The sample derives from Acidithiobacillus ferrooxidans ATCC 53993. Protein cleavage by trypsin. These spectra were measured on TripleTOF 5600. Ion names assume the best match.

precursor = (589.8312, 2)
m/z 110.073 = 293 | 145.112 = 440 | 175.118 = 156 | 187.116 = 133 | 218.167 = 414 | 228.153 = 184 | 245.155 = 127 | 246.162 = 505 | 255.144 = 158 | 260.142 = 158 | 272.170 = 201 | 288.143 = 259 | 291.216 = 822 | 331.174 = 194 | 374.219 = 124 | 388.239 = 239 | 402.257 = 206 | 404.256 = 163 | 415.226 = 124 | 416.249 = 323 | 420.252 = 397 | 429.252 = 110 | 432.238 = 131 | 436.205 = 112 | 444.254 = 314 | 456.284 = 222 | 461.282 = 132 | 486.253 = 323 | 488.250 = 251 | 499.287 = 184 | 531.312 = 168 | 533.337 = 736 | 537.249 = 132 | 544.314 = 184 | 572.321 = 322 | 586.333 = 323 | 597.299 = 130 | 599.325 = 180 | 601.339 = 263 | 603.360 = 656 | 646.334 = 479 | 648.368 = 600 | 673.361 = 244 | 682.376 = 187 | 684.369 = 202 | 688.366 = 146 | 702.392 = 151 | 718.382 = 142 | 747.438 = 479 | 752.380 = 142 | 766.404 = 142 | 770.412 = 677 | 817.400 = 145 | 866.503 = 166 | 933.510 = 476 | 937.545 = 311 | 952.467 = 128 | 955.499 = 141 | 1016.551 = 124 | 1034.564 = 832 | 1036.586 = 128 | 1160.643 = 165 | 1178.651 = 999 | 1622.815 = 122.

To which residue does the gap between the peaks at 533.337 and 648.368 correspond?
The gap is 115.031, which matches aspartate (D), residue mass 115.027.

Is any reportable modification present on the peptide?
Yes. Reportable: an iTRAQ 4-plex tag on the N-terminus and an iTRAQ 4-plex tag on K7.

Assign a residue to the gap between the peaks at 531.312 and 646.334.
A gap of 115.022 fits aspartate (D), residue mass 115.027.

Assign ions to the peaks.
291.216 y1 | 420.252 y2 | 533.337 y3 | 648.368 y4 | 747.438 y5 | 374.219 y5(2+) | 933.510 y6 | 432.238 b2 | 531.312 b3 | 646.334 b4

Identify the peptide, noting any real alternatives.
[iTRAQ4plex]-TWVDLEK[iTRAQ4plex] - 0.99
Likely co-fragmented peptide: [iTRAQ4plex]-AGSGALTLGQPSSAGVPR [z=3] - 175.118 y1 | 272.170 y2 | 586.333 y6 | 601.339 b6 | 673.361 y7 | 702.392 b7 | 770.412 y8 | 955.499 y10